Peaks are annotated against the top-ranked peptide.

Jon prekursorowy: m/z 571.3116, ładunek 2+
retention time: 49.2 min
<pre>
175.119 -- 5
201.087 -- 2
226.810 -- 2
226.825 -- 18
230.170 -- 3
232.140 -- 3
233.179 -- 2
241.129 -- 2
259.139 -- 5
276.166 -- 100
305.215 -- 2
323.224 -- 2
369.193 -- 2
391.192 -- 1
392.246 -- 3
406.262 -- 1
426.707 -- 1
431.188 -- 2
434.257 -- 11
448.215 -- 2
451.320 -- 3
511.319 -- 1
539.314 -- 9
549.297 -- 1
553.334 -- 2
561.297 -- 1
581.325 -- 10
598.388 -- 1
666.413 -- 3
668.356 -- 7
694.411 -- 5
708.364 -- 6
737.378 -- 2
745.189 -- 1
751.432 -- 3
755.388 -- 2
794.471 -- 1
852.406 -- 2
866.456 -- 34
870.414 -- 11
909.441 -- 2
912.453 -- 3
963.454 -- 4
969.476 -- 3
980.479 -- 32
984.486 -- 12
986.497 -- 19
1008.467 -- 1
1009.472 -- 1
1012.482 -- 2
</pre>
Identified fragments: 175.119 [y1 +R], 276.166 [y2 +T], 391.192 [y3 +D], 448.215 [y4 +G], 561.297 [y5 +I], 708.364 [y6 +F], 434.257 [b1 +[TMTpro]-E], 581.325 [b2 +F], 694.411 [b3 +I], 751.432 [b4 +G], 866.456 [b5 +D], 259.139 [y2-NH3], 431.188 [y4-NH3], 406.262 [a1], 553.334 [a2], 666.413 [a3], 305.215 [cleaved tag]
Likeliest peptide: [TMTpro]-EFIGDTR
Conf.: almost certain
PTMs: a TMTpro tag on the N-terminus
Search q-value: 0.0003
Precursor neutral mass: 1140.609 Da

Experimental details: Protease: trypsin. Spectra from Orbitrap Fusion Lumos.